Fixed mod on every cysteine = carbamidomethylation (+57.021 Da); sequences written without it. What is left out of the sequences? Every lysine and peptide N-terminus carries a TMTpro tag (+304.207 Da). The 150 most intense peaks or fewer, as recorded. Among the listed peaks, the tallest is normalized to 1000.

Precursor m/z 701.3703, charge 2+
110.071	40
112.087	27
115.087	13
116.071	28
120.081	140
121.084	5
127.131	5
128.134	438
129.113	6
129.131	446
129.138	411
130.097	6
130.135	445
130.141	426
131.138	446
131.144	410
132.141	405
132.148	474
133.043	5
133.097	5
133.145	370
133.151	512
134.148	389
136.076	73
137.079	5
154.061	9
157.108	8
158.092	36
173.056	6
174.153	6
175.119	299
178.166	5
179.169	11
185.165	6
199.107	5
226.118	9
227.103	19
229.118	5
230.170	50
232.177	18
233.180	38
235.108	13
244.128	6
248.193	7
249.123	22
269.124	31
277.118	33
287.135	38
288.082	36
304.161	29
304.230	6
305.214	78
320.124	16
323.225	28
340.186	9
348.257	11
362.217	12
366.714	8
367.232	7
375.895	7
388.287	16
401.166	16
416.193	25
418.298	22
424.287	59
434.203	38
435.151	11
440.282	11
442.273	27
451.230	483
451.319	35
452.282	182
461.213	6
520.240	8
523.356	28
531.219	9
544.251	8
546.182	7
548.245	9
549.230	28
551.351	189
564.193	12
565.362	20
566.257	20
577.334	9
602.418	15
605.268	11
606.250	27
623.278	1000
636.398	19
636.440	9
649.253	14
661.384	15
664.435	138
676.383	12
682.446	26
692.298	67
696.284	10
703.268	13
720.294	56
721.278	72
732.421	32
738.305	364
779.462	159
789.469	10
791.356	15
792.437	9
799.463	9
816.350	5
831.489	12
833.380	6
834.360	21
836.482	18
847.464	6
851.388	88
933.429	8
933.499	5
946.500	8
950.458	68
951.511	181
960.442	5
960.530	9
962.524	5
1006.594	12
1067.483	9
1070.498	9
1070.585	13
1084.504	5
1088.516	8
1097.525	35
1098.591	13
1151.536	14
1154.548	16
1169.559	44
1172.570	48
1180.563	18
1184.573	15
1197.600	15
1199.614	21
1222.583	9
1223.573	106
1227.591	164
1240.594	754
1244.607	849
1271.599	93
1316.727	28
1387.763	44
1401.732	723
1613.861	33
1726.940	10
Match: FVLN[Deamidated]GDFER (confidence 0.99)
Elemental formula: C58[13C]7H97N13[15N]2O19
Theoretical neutral mass: 1400.7261 Da
Share of listed intensity explained: 74%
Taxon: Rattus norvegicus
Fragment assignments: 175.12 -> y_1 | 304.16 -> y_2 | 451.23 -> y_3 | 566.26 -> y_4 | 623.28 -> y_5 | 738.31 -> y_6 | 851.39 -> y_7 | 950.46 -> y_8 | 452.28 -> b_1 | 551.35 -> b_2 | 664.44 -> b_3 | 779.46 -> b_4 | 836.48 -> b_5 | 951.51 -> b_6 | 157.11 -> y_1-H2O | 158.09 -> y_1-NH3 | 287.14 -> y_2-NH3 | 434.20 -> y_3-NH3 | 548.25 -> y_4-H2O | 549.23 -> y_4-NH3 | 605.27 -> y_5-H2O | 606.25 -> y_5-NH3 | 720.29 -> y_6-H2O | 721.28 -> y_6-NH3 | 833.38 -> y_7-H2O | 834.36 -> y_7-NH3 | 933.43 -> y_8-NH3 | 933.50 -> b_6-H2O | 424.29 -> a_1 | 523.36 -> a_2 | 636.44 -> a_3 | 1401.73 -> precursor | 173.06 -> int(N[Deamidated]G) | 229.12 -> int(LN[Deamidated]) | 249.12 -> int(FE-CO) | 277.12 -> int(FE) | 288.08 -> int(N[Deamidated]GD) | 320.12 -> int(GDF) | 401.17 -> int(LN[Deamidated]GD) | 435.15 -> int(N[Deamidated]GDF) | 112.09 -> R-NH3 immonium | 120.08 -> F immonium | 129.11 -> R immonium | 305.21 -> whole tag | 127.13 -> reporter | 128.13 -> reporter | 129.13 -> reporter | 129.14 -> reporter | 130.14 -> reporter | 130.14 -> reporter | 131.14 -> reporter | 131.14 -> reporter | 132.14 -> reporter | 132.15 -> reporter | 133.15 -> reporter | 133.15 -> reporter | 134.15 -> reporter | 121.08 -> F immonium isotope

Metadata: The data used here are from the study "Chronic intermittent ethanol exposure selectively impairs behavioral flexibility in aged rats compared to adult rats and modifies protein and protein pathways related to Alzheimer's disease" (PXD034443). Organism: Rattus norvegicus. Digest: trypsin. Instrument = Q Exactive HF.